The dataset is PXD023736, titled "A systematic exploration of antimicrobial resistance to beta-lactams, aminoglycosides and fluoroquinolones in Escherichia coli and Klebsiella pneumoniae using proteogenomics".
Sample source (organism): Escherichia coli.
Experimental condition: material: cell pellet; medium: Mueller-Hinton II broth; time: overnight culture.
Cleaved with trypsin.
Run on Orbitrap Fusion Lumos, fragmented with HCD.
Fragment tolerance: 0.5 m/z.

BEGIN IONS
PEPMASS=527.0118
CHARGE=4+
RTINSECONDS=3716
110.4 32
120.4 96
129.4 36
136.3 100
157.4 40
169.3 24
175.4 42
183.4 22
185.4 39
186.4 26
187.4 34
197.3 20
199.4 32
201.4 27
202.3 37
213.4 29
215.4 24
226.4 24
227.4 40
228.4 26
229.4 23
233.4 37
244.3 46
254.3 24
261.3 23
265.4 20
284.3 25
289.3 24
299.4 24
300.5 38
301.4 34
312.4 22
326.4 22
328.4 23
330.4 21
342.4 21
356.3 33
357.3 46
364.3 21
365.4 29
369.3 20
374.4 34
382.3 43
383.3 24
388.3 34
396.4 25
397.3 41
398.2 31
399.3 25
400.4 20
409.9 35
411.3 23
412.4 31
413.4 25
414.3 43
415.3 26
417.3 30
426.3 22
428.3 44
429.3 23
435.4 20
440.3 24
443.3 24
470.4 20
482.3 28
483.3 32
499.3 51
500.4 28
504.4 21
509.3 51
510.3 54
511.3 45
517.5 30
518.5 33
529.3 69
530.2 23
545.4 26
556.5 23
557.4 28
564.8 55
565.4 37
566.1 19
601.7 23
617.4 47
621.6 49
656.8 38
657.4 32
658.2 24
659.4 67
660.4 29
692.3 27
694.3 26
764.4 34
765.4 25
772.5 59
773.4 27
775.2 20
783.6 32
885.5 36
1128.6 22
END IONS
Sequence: HEDM[+15.9949]YTAINELINKLER
Assignment confidence: secure
Modifications: oxidation on M4
Elemental formula: C90H145N25O31S
Calculated monoisotopic mass: 2104.0259 Da
Bond coverage: 12 of 16
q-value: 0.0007
Species: Escherichia coli
Neutral mass: 2104.018 Da
Fragment ions: {"immonium Y": 136.3, "y1": 175.4, "b4++": 265.4, "y5++": 330.4, "b3-H2O": 364.3, "b3": 382.3, "b6++": 397.3, "y3": 417.3, "y7++": 443.3, "b4": 529.3, "b4 isotope": 530.2, "y4": 545.4, "y9++": 564.8, "y10++": 621.6, "y11++ or y16+++": 656.8, "y5": 659.4, "y5 isotope": 660.4, "b5": 692.3, "y6": 772.5, "y6 isotope": 773.4, "y7": 885.5, "y9": 1128.6}